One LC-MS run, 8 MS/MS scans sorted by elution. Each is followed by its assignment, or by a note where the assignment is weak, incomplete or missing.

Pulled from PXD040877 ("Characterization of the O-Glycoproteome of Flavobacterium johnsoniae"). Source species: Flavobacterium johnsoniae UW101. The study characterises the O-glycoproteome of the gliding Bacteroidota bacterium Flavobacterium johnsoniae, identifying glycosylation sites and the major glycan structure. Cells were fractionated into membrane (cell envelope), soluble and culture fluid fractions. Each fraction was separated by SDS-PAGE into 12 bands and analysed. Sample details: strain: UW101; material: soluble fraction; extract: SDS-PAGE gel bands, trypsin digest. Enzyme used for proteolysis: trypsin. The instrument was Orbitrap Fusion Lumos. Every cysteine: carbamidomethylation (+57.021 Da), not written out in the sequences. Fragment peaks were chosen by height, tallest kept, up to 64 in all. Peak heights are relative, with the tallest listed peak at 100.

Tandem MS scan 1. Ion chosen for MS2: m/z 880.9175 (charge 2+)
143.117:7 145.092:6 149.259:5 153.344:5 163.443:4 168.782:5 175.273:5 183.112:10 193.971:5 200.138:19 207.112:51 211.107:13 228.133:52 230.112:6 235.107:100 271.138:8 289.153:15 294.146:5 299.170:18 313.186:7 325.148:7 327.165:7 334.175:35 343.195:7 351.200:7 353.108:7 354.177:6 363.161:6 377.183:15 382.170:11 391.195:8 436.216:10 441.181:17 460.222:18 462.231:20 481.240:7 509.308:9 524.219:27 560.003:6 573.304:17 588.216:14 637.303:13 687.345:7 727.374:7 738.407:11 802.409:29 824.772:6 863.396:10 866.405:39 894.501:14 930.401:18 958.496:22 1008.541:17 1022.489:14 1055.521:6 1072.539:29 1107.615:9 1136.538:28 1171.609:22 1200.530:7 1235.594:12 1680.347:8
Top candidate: YAVQVNGVTQLM[Oxidation]MM[Dioxidation]K
Probability: 0.35
Alternatives: YAVQVNGVTQLM[Oxidation]M[Dioxidation]MK, 0.30; YAVQVNGVTQLMM[Dioxidation]M[Oxidation]K, 0.20; other, 0.15
The peaks do not settle the modification site.
Protein's organism: Flavobacterium johnsoniae
Explained peaks (first sequence):
143.117 7 n/a
145.092 6 n/a
149.259 5 n/a
153.344 5 n/a
163.443 4 n/a
168.782 5 n/a
175.273 5 n/a
183.112 10 n/a
193.971 5 n/a
200.138 19 n/a
207.112 51 a2
211.107 13 n/a
228.133 52 n/a
230.112 6 n/a
235.107 100 b2
271.138 8 int(VNG)
289.153 15 n/a
294.146 5 n/a
299.170 18 int(AVQ)
313.186 7 n/a
325.148 7 n/a
327.165 7 n/a
334.175 35 b3
343.195 7 int(TQL)
351.200 7 n/a
353.108 7 n/a
354.177 6 n/a
363.161 6 n/a
377.183 15 n/a
382.170 11 n/a
391.195 8 n/a
436.216 10 n/a
441.181 17 y3
460.222 18 n/a
462.231 20 b4
481.240 7 n/a
509.308 9 n/a
524.219 27 y4-CH4SO
560.003 6 n/a
573.304 17 n/a
588.216 14 y4
637.303 13 y5-CH4SO
687.345 7 n/a
727.374 7 n/a
738.407 11 n/a
802.409 29 n/a
824.772 6 n/a
863.396 10 n/a
866.405 39 y7-CH4SO
894.501 14 n/a
930.401 18 y7
958.496 22 n/a
1008.541 17 n/a
1022.489 14 y9-CH4SO
1055.521 6 n/a
1072.539 29 n/a
1107.615 9 n/a
1136.538 28 y10-CH4SO
1171.609 22 n/a
1200.530 7 y10
1235.594 12 n/a
1680.347 8 n/a

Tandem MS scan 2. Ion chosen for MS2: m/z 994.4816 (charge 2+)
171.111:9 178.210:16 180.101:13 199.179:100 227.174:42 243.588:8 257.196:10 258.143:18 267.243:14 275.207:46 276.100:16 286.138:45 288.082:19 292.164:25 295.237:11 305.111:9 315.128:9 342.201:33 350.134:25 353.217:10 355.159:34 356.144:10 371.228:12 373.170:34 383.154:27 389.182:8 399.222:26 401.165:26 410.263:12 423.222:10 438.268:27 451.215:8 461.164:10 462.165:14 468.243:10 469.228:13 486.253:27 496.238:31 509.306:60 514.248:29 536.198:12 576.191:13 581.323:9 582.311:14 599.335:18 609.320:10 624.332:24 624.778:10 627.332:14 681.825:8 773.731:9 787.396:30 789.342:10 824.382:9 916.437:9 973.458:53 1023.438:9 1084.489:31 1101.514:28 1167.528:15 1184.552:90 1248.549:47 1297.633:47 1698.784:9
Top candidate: LLDN[Deamidated]GLIM[Oxidation]QGEYDAYKK
Probability: 0.90
Precursor error: -6.1 ppm
Intensity explained: 72%
Protein's organism: Flavobacterium johnsoniae
Explained peaks:
171.111 9 int(GL)
178.210 16 n/a
180.101 13 n/a
199.179 100 a2
227.174 42 b2
243.588 8 n/a
257.196 10 y2-H2O
258.143 18 n/a
267.243 14 n/a
275.207 46 y2
276.100 16 int(M[Oxidation]Q)
286.138 45 int(N[Deamidated]GL)
288.082 19 int(DN[Deamidated]G)
292.164 25 int(YK)
295.237 11 n/a
305.111 9 n/a
315.128 9 int(QGE)
342.201 33 b3
350.134 25 int(GEY)
353.217 10 n/a
355.159 34 n/a
356.144 10 n/a
371.228 12 n/a
373.170 34 n/a
383.154 27 n/a
389.182 8 int(IM[Oxidation]Q)
399.222 26 int(N[Deamidated]GLI)
401.165 26 int(LDN[Deamidated]G)
410.263 12 n/a
423.222 10 n/a
438.268 27 y3
451.215 8 n/a
461.164 10 n/a
462.165 14 int(M[Oxidation]QGE)
468.243 10 n/a
469.228 13 n/a
486.253 27 a5
496.238 31 b5-H2O
509.306 60 y4
514.248 29 b5
536.198 12 n/a
576.191 13 n/a
581.323 9 n/a
582.311 14 n/a
599.335 18 a6
609.320 10 b6-H2O
624.332 24 y5
624.778 10 y10++
627.332 14 b6
681.825 8 n/a
773.731 9 n/a
787.396 30 y6
789.342 10 n/a
824.382 9 n/a
916.437 9 y7
973.458 53 y8
1023.438 9 n/a
1084.489 31 y9-NH3
1101.514 28 y9
1167.528 15 n/a
1184.552 90 b11-NH3
1248.549 47 y10
1297.633 47 y11-CH4SO
1698.784 9 n/a

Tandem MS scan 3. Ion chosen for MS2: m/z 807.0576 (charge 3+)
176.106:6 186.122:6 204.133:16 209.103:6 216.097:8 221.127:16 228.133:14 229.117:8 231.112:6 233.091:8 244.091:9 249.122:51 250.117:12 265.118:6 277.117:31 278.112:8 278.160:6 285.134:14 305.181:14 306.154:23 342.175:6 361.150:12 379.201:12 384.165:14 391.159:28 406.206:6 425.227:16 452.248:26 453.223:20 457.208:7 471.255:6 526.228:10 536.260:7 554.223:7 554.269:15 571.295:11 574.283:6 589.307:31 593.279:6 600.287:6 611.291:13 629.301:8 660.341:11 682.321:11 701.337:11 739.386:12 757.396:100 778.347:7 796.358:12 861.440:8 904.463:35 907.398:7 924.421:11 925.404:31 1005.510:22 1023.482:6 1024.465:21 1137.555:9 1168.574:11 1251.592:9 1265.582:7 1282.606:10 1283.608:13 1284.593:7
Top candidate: FENYKNQ[Deamidated]VLNYTFPAHFTGK
Probability: 0.55
Alternatives: FENYKNQVLN[Deamidated]YTFPAHFTGK, 0.25; FENYKN[Deamidated]QVLNYTFPAHFTGK, 0.15
The peaks do not settle the modification site.
Protein's organism: Flavobacterium johnsoniae
Explained peaks (first sequence):
176.106 6 n/a
186.122 6 y2-H2O
204.133 16 y2
209.103 6 int(AH)
216.097 8 int(EN-CO)
221.127 16 n/a
228.133 14 int(LN)
229.117 8 int(Q[Deamidated]V)
231.112 6 n/a
233.091 8 n/a
244.091 9 int(EN)
249.122 51 a2
250.117 12 int(NY-CO)
265.118 6 int(YT)
277.117 31 b2
278.112 8 int(NY)
278.160 6 n/a
285.134 14 int(HF)
305.181 14 y3
306.154 23 int(PAH)
342.175 6 n/a
361.150 12 n/a
379.201 12 y7++
384.165 14 n/a
391.159 28 b3
406.206 6 int(NYK)
425.227 16 n/a
452.248 26 y4
453.223 20 int(FPAH)
457.208 7 n/a
471.255 6 int(KNQ[Deamidated]V)
526.228 10 a4
536.260 7 n/a
554.223 7 b4
554.269 15 int(PAHFT)
571.295 11 y5-H2O
574.283 6 n/a
589.307 31 y5
593.279 6 n/a
600.287 6 n/a
611.291 13 int(PAHFTG)
629.301 8 n/a
660.341 11 y6
682.321 11 b5
701.337 11 n/a
739.386 12 y7-H2O
757.396 100 y7
778.347 7 b6-H2O
796.358 12 b6
861.440 8 n/a
904.463 35 y8
907.398 7 b7-H2O
924.421 11 n/a
925.404 31 b7
1005.510 22 y9
1023.482 6 n/a
1024.465 21 b8
1137.555 9 b9
1168.574 11 y10
1251.592 9 b10
1265.582 7 y11-NH3
1282.606 10 y11
1283.608 13 y11 isotope
1284.593 7 n/a

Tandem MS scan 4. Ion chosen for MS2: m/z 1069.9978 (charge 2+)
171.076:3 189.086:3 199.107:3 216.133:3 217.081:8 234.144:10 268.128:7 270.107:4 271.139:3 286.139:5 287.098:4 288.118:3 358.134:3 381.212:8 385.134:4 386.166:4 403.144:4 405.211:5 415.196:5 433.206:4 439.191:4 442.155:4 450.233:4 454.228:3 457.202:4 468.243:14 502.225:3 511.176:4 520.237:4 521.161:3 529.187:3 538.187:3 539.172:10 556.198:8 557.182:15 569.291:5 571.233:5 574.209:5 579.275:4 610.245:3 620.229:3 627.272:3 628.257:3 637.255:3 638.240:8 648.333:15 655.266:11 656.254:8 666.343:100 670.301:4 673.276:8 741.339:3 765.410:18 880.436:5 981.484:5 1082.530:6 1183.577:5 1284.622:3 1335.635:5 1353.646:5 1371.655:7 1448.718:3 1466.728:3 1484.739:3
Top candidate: unidentified

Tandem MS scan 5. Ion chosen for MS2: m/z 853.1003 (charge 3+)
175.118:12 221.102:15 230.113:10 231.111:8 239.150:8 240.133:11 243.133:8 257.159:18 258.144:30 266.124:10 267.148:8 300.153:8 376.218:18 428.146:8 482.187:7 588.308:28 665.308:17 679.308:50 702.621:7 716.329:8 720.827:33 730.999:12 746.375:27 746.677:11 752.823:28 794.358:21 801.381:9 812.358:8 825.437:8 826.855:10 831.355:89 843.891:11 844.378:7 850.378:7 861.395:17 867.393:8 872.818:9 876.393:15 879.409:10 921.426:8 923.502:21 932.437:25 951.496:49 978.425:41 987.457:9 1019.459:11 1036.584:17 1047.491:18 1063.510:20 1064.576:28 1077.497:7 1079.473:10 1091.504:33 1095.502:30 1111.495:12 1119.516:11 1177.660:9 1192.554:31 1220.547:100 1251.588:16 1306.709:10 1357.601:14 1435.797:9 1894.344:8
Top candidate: RN[Ammonia-loss]TLVNGGGVILEGVYADGTPNTTR
Probability: 0.20
Alternatives: RNTLVN[Ammonia-loss]GGGVILEGVYADGTPNTTR, 0.20; other, 0.60
The peaks do not settle the modification site.
Explained peaks (first sequence):
175.118 12 y1
221.102 15 n/a
230.113 10 n/a
231.111 8 n/a
239.150 8 n/a
240.133 11 n/a
243.133 8 n/a
257.159 18 n/a
258.144 30 n/a
266.124 10 n/a
267.148 8 n/a
300.153 8 int(LEG)
376.218 18 n/a
428.146 8 n/a
482.187 7 n/a
588.308 28 y5
665.308 17 n/a
679.308 50 n/a
702.621 7 n/a
716.329 8 n/a
720.827 33 n/a
730.999 12 n/a
746.375 27 y7
746.677 11 n/a
752.823 28 n/a
794.358 21 n/a
801.381 9 n/a
812.358 8 n/a
825.437 8 n/a
826.855 10 n/a
831.355 89 n/a
843.891 11 n/a
844.378 7 y8-NH3
850.378 7 n/a
861.395 17 y8
867.393 8 n/a
872.818 9 n/a
876.393 15 n/a
879.409 10 n/a
921.426 8 n/a
923.502 21 a10
932.437 25 y9
951.496 49 b10
978.425 41 n/a
987.457 9 n/a
1019.459 11 n/a
1036.584 17 a11
1047.491 18 n/a
1063.510 20 n/a
1064.576 28 b11
1077.497 7 y10-H2O
1079.473 10 n/a
1091.504 33 n/a
1095.502 30 y10
1111.495 12 n/a
1119.516 11 n/a
1177.660 9 b12
1192.554 31 n/a
1220.547 100 n/a
1251.588 16 y12
1306.709 10 b13
1357.601 14 n/a
1435.797 9 n/a
1894.344 8 n/a

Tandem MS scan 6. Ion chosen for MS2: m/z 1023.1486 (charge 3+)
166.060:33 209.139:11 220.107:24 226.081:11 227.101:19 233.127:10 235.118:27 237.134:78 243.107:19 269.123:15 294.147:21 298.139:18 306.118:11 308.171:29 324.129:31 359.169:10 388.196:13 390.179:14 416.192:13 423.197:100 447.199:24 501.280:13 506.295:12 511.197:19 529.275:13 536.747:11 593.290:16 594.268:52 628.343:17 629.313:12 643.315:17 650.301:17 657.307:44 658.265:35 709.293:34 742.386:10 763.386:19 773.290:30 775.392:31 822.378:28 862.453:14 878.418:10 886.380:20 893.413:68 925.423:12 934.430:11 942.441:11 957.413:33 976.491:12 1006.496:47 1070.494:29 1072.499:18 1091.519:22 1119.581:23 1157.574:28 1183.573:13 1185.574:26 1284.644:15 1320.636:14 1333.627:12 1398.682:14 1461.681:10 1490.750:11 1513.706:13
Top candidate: VHADPHPGNFLVNDQNQLIALDFGCM[Oxidation]K via the M+1 peak
Probability: 0.98
Intensity explained: 75%
Protein's organism: Flavobacterium johnsoniae
Explained peaks:
166.060 33 n/a
209.139 11 a2
220.107 24 n/a
226.081 11 n/a
227.101 19 n/a
233.127 10 n/a
235.118 27 int(PH)
237.134 78 b2
243.107 19 int(QN)
269.123 15 int(PGN)
294.147 21 y2
298.139 18 n/a
306.118 11 n/a
308.171 29 b3
324.129 31 int(HAD)
359.169 10 n/a
388.196 13 n/a
390.179 14 y3-CH4SO
416.192 13 int(PGNF)
423.197 100 b4
447.199 24 y4-CH4SO
501.280 13 n/a
506.295 12 n/a
511.197 19 y4
529.275 13 int(PGNFL)
536.747 11 b10++
593.290 16 b11++
594.268 52 y5-CH4SO
628.343 17 int(PGNFLV)
629.313 12 a6
643.315 17 n/a
650.301 17 int(PHPGNF)
657.307 44 b6
658.265 35 y5
709.293 34 y6-CH4SO
742.386 10 n/a
763.386 19 n/a
773.290 30 y6
775.392 31 n/a
822.378 28 y7-CH4SO
862.453 14 n/a
878.418 10 b16++
886.380 20 y7
893.413 68 y8-CH4SO
925.423 12 b9
934.430 11 n/a
942.441 11 b17++
957.413 33 y8
976.491 12 n/a
1006.496 47 y9-CH4SO
1070.494 29 y9
1072.499 18 b10
1091.519 22 n/a
1119.581 23 y10-CH4SO
1157.574 28 a11
1183.573 13 y10
1185.574 26 b11
1284.644 15 b12
1320.636 14 n/a
1333.627 12 n/a
1398.682 14 b13
1461.681 10 n/a
1490.750 11 n/a
1513.706 13 b14

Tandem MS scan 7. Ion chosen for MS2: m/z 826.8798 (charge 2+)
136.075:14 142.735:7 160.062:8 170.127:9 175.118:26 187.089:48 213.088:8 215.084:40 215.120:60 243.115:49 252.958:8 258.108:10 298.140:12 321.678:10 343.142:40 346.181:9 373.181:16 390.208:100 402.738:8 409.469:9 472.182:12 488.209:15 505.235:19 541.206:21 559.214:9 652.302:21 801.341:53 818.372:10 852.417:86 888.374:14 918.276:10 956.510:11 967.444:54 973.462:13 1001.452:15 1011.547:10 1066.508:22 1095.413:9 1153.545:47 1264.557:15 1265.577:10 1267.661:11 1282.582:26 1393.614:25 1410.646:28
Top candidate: unidentified

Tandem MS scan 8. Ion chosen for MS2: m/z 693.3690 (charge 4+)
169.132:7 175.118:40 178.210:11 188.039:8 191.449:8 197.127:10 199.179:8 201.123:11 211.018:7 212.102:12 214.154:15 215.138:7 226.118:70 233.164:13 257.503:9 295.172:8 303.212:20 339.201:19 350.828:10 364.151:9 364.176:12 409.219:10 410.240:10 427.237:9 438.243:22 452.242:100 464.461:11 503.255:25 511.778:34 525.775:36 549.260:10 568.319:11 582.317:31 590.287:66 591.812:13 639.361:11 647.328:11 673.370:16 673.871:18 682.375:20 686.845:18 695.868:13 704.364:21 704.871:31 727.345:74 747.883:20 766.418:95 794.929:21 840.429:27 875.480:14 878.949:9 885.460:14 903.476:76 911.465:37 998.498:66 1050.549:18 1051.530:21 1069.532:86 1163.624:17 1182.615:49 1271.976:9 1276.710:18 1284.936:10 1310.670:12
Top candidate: [Delta:H(2)C(2)]-NAGLRIDHFLLSPQIASALHSGGVDR
Probability: 0.90
Precursor error: -7.4 ppm
Intensity explained: 79%
Protein's organism: Flavobacterium johnsoniae
Explained peaks:
169.132 7 n/a
175.118 40 y1
178.210 11 n/a
188.039 8 n/a
191.449 8 n/a
197.127 10 n/a
199.179 8 n/a
201.123 11 int(LS)
211.018 7 n/a
212.102 12 b2
214.154 15 n/a
215.138 7 n/a
226.118 70 int(PQ)
233.164 13 n/a
257.503 9 n/a
295.172 8 n/a
303.212 20 n/a
339.201 19 int(PQI)
350.828 10 n/a
364.151 9 n/a
364.176 12 y7++
409.219 10 int(SALH)
410.240 10 int(PQIA)
427.237 9 n/a
438.243 22 n/a
452.242 100 b8++
464.461 11 n/a
503.255 25 y5
511.778 34 n/a
525.775 36 b9++
549.260 10 n/a
568.319 11 n/a
582.317 31 b10++
590.287 66 y6
591.812 13 y12++
639.361 11 n/a
647.328 11 y13-NH3++
673.370 16 b12-H2O++
673.871 18 b12-H2O++ isotope
682.375 20 b12++
686.845 18 n/a
695.868 13 n/a
704.364 21 y14++
704.871 31 y14++ isotope
727.345 74 y7
747.883 20 y15++
766.418 95 b7
794.929 21 b14++
840.429 27 y8
875.480 14 a8
878.949 9 n/a
885.460 14 b8-H2O
903.476 76 b8
911.465 37 y9
998.498 66 y10
1050.549 18 b9
1051.530 21 y11-H2O
1069.532 86 y11
1163.624 17 b10
1182.615 49 y12
1271.976 9 n/a
1276.710 18 b11
1284.936 10 n/a
1310.670 12 y13